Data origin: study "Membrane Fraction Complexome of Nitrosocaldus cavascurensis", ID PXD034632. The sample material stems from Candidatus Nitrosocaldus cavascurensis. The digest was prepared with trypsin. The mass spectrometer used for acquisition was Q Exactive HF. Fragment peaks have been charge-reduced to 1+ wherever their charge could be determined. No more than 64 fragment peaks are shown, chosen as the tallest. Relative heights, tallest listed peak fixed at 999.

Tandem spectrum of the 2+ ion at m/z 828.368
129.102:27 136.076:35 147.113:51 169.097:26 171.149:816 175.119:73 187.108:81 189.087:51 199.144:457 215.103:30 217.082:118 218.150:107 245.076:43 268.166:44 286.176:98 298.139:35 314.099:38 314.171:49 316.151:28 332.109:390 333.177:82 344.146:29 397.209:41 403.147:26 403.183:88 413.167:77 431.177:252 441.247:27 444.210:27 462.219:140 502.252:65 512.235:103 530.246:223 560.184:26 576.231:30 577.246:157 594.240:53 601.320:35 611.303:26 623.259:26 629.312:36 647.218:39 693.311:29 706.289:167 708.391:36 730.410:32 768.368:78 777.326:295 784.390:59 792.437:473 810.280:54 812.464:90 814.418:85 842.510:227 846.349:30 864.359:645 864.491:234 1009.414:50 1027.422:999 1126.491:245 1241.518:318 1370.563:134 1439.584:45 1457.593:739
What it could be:
#1 VVSEDVYSAEDEDAK 99%
Molecular formula: C69H106N16O31
Intensity explained: 79%
Species: Candidatus Nitrosocaldus
Measured neutral mass: 1654.721 Da
Residues the ladder does not order: none
What each peak is:
- 129.102: y1-18
- 136.076: immonium Y
- 147.113: y1
- 169.097: VS-18 internal
- 171.149: a2
- 187.108: VS internal
- 189.087: SE-28 internal
- 199.144: b2
- 215.103: DV internal
- 217.082: SE internal
- 218.150: y2
- 245.076: ED internal
- 268.166: b3-18
- 286.176: b3
- 314.099: SED-18 internal
- 316.151: y3-17
- 332.109: SED internal
- 333.177: y3
- 344.146: EDV internal
- 397.209: b4-18
- 403.147: SAED internal
- 431.177: VSED internal
- 444.210: y4-18
- 462.219: y4
- 502.252: a5
- 512.235: b5-18
- 530.246: b5
- 577.246: y5
- 601.320: a6
- 611.303: b6-18
- 629.312: b6
- 706.289: y6
- 777.326: y7
- 846.349: y8-18
- 864.359: y8
- 1009.414: y9-18
- 1027.422: y9
- 1126.491: y10
- 1241.518: y11
- 1370.563: y12
- 1439.584: y13-18
- 1457.593: y13